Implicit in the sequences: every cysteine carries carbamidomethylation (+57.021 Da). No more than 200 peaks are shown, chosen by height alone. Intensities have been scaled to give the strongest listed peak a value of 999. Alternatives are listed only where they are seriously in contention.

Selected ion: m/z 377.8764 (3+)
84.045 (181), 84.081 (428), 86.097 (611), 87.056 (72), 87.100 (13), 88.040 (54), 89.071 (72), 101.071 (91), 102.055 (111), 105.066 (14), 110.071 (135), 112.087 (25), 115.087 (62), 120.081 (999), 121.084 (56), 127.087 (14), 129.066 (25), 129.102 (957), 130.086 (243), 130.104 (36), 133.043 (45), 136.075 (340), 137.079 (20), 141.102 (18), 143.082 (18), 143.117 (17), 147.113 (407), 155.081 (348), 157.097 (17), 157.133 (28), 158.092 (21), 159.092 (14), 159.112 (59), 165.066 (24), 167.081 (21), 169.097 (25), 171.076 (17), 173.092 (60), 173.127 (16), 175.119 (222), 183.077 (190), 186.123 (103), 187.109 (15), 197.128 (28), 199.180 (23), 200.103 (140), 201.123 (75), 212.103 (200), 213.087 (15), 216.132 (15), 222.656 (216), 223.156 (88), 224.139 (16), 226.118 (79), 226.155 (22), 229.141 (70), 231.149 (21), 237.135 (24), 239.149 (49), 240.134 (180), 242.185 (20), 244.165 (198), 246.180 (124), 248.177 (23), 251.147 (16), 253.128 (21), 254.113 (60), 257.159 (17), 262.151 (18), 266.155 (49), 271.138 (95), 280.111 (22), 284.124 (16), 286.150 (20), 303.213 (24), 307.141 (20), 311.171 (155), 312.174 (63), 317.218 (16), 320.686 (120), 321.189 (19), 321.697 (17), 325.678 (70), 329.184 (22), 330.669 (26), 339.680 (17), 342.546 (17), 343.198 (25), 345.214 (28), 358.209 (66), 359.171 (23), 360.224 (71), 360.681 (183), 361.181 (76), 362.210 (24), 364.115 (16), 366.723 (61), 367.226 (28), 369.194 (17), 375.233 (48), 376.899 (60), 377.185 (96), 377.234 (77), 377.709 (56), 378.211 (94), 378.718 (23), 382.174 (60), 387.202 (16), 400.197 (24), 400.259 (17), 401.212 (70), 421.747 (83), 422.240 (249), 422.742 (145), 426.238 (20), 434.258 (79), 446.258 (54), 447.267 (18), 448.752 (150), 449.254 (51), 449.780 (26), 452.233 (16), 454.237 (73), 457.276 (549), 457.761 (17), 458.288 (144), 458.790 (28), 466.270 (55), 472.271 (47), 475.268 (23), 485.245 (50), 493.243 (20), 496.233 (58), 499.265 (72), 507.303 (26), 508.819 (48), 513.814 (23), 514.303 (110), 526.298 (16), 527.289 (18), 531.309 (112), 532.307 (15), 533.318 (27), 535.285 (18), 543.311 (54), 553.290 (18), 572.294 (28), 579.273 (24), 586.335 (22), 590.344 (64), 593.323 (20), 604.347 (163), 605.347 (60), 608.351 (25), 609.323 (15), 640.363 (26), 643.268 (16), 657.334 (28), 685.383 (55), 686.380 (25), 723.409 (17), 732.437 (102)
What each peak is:
147.113 → y1
246.180 → y2
360.224 → y3
457.276 → y4
229.141 → y4^2
604.347 → y5
732.437 → y6
366.723 → y6^2
466.270 → y8^2
129.102 → y1-18
130.086 → y1-17
343.198 → y3-17
358.209 → y6-17^2
422.240 → y7-17^2
457.761 → y8-17^2
183.077 → b2-18
254.113 → b3-18
382.174 → b4-18
657.334 → b6-18
102.055 → a1
173.092 → a2
271.138 → int AAQ
311.171 → int PNV
359.171 → int FPN
475.268 → int AQKF
84.045 → Imm-E-18
84.081 → Imm-K-17
87.056 → Imm-N
101.071 → Imm-Q
120.081 → Imm-F
121.084 → Imm-F M+1
130.104 → y1-18 M+1
312.174 → int PNV M+1
367.226 → y6^2 M+1
422.742 → y7-17^2 M+1
605.347 → y5 M+1
Rank 1: EAAQKFPNVK (confident)
Modified residues: none
Theoretical neutral mass: 1130.6084 Da
Intensity explained: 46%
Protein: Isocitrate dehydrogenase [NAD] subunit, mitochondrial (100115212, A0A7M7Q8T7)
Location: 226-235
Measured neutral mass: 1130.607 Da

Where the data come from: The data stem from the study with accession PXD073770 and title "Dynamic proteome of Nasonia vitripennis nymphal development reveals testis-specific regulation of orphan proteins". The biological material was derived from Nasonia vitripennis. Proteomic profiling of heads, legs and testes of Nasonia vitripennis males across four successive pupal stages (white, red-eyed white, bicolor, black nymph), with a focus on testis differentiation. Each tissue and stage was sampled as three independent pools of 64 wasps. The protease used was trypsin. Data acquired on Q Exactive HF.